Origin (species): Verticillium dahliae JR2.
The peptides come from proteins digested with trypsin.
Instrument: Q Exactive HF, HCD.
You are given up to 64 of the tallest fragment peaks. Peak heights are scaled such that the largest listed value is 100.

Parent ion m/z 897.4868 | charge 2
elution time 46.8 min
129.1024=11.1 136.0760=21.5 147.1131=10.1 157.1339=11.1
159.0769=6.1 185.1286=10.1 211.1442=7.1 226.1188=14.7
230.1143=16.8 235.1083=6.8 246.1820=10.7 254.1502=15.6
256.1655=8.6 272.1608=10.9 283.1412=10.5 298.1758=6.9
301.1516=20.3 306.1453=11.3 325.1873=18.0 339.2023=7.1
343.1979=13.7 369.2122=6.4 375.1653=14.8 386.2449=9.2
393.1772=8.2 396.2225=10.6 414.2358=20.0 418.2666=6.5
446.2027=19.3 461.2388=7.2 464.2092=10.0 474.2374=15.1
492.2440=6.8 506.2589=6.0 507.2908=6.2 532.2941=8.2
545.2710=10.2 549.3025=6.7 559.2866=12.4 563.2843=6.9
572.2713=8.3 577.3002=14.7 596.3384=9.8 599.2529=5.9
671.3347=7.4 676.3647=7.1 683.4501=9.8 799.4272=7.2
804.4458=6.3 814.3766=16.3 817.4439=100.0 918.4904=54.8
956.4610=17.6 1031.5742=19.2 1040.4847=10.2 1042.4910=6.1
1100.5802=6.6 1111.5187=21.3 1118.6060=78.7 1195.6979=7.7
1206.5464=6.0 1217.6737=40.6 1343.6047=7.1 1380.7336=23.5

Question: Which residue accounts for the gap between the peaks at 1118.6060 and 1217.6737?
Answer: They sit 99.0677 apart, and that matches valine (V) (residue mass 99.0684).

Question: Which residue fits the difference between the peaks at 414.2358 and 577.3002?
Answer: The gap is 163.0644, which matches tyrosine (Y), residue mass 163.0633.

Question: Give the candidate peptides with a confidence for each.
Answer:
* ALSAAYVSLTPSTNTAVK, 99%

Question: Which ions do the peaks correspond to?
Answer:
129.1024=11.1 [y1-H2O] 136.0760=21.5 [imm. Y] 147.1131=10.1 [y1] 157.1339=11.1 [a2]
159.0769=6.1 [int. SA] 185.1286=10.1 [b2] 211.1442=7.1 [n/a] 226.1188=14.7 [n/a]
230.1143=16.8 [int. SAA] 235.1083=6.8 [int. AY] 246.1820=10.7 [y2] 254.1502=15.6 [b3-H2O]
256.1655=8.6 [n/a] 272.1608=10.9 [b3] 283.1412=10.5 [n/a] 298.1758=6.9 [n/a]
301.1516=20.3 [n/a] 306.1453=11.3 [int. AAY] 325.1873=18.0 [b4-H2O] 339.2023=7.1 [n/a]
343.1979=13.7 [b4] 369.2122=6.4 [n/a] 375.1653=14.8 [n/a] 386.2449=9.2 [n/a]
393.1772=8.2 [int. SAAY] 396.2225=10.6 [b5-H2O] 414.2358=20.0 [b5] 418.2666=6.5 [y4]
446.2027=19.3 [n/a] 461.2388=7.2 [n/a] 464.2092=10.0 [n/a] 474.2374=15.1 [n/a]
492.2440=6.8 [n/a] 506.2589=6.0 [n/a] 507.2908=6.2 [y10-H2O 2+] 532.2941=8.2 [n/a]
545.2710=10.2 [n/a] 549.3025=6.7 [a6] 559.2866=12.4 [b6-H2O] 563.2843=6.9 [n/a]
572.2713=8.3 [int. PSTNTA] 577.3002=14.7 [b6] 596.3384=9.8 [n/a] 599.2529=5.9 [n/a]
671.3347=7.4 [n/a] 676.3647=7.1 [b7] 683.4501=9.8 [n/a] 799.4272=7.2 [y8-H2O]
804.4458=6.3 [n/a] 814.3766=16.3 [n/a] 817.4439=100.0 [y8] 918.4904=54.8 [y9]
956.4610=17.6 [n/a] 1031.5742=19.2 [y10] 1040.4847=10.2 [n/a] 1042.4910=6.1 [n/a]
1100.5802=6.6 [n/a] 1111.5187=21.3 [n/a] 1118.6060=78.7 [y11] 1195.6979=7.7 [n/a]
1206.5464=6.0 [n/a] 1217.6737=40.6 [y12] 1343.6047=7.1 [n/a] 1380.7336=23.5 [y13]

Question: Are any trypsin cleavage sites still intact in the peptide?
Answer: It has none.

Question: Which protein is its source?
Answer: Ribosome biogenesis protein C8F11.04 (BJF96_g3537, A0AA45ANF6), residues 222 to 239; it is shared, with other genes numbering 1.

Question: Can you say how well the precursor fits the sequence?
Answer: Error in ppm: +1.1 (calculated m/z 897.4858).